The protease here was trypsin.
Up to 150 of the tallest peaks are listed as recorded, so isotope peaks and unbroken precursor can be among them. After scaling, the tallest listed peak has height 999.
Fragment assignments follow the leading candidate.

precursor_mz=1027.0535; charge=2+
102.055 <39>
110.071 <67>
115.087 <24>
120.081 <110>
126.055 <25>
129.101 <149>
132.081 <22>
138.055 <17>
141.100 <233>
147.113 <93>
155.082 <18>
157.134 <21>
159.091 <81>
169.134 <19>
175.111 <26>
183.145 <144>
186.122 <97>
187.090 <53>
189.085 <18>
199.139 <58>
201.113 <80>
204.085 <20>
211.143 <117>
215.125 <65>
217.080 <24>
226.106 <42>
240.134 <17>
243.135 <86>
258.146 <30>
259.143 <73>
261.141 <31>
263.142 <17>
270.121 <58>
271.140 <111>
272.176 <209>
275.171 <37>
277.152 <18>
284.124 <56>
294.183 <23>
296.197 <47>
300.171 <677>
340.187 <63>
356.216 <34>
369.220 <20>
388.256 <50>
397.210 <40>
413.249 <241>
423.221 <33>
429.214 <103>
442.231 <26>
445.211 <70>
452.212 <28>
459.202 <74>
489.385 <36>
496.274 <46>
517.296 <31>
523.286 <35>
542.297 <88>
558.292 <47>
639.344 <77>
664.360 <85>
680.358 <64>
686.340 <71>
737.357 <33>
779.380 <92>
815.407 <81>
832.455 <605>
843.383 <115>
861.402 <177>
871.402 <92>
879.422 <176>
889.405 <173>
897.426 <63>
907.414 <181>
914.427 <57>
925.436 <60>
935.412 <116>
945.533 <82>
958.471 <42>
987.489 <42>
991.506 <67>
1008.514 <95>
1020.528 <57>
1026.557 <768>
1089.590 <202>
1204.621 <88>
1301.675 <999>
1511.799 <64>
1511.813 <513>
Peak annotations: 147.11 (y1 +K), 275.17 (y2 +Q), 388.26 (y3 +I), 517.30 (y4 +E), 664.36 (y5 +F), 832.46 (y7 +PA), 945.53 (y8 +L), 1089.59 (y10 +GS), 1204.62 (y11 +D), 1301.68 (y12 +P), 1511.81 (y14 +PL), 300.17 (b2 +IW), 413.25 (b3 +L), 542.30 (b4 +E), 639.34 (b5 +P), 129.10 (y1-H2O), 258.15 (y2-NH3), 272.18 (a2), 211.14 (PL internal), 243.14 (LE internal), 340.19 (LEP internal), 423.22 (PLPD internal), 429.21 (WLE internal), 445.21 (PAFE internal), 558.29 (PAFEI internal), 102.06 (E immonium), 120.08 (F immonium), 159.09 (W immonium)
Proposed peptide: IWLEPLPDGSLPAFEIQK
Estimated probability: 99%
Modifications: none
Molecular formula: C98H149N21O27
Backbone bonds with an ion: 14 of 17
Measured neutral mass: 2052.092 Da
Residues whose order the peaks leave open: I1-W2, G9-S10, P12-A13